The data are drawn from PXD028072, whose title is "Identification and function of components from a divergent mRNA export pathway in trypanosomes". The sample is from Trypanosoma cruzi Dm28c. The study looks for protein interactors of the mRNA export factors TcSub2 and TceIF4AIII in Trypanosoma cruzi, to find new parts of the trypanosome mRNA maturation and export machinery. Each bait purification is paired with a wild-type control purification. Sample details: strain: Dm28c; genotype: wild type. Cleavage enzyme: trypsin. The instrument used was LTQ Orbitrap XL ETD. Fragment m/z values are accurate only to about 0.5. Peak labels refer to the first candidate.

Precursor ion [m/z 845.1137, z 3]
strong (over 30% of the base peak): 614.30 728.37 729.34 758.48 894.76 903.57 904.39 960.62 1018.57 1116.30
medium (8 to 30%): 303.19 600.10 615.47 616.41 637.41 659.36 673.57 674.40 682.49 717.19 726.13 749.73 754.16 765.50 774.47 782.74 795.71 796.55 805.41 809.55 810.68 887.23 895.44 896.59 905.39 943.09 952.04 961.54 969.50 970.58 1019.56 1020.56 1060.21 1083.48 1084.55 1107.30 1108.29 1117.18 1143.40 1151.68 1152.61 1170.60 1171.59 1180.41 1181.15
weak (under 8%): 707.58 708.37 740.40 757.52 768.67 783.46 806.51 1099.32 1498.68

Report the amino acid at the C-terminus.
It is arginine (R).

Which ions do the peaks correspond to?
y3 303.19; y6 614.30; y7 728.37; y9 969.50; y10 1083.48; y11 1170.60; y12^2+ 659.36; y14^2+ 758.48; b6 637.41; b10 1018.57; b13^2+ 682.49; b14^2+ 726.13; b15^2+ 782.74; b17^2+ 903.57; b18^2+ 960.62; b21^2+ 1116.30; b22^2+ 1151.68; y14-NH3 1498.68; b13-H2O^2+ 673.57; b21-H2O^2+ 1107.30; a8 805.41; b23^2+ or y23-H2O^2+ 1180.41; y6 M+1 615.47; y7 M+1 729.34; b10 M+1 1019.56; y11 M+1 1171.59

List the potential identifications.
RPPQSAPVANPTFSNQINPTLAGR [almost certain]